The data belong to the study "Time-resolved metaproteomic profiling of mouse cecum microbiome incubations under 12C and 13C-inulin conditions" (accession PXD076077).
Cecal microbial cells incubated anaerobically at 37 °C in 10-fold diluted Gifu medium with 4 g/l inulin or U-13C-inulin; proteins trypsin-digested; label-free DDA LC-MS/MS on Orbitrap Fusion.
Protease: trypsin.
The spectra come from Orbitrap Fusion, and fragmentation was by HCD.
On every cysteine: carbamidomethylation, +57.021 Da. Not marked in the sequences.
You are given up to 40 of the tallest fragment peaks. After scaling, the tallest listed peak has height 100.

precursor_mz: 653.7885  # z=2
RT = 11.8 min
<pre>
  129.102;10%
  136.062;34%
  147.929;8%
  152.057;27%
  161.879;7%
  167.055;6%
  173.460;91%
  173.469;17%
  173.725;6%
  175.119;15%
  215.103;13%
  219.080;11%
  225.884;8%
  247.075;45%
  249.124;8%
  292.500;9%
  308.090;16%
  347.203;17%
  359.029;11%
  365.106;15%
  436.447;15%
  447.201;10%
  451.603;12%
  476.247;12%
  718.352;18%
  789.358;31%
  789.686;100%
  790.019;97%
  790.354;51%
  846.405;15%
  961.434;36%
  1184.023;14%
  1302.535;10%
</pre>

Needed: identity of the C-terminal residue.
R, arginine.

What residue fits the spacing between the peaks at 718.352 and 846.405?
Gap: 128.053 | Match: glutamine (Q) | Residue mass: 128.059

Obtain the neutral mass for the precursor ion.
1305.562 Da, the result of (m/z minus 1.00728) times 2.

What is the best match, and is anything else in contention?
MDVDQNQETAR, 99%

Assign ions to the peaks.
247.075 = b2, 961.434 = y8, 718.352 = y6, 347.203 = y3, 846.405 = y7, 175.119 = y1, 476.247 = y4, 219.080 = a2

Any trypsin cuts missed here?
No, none.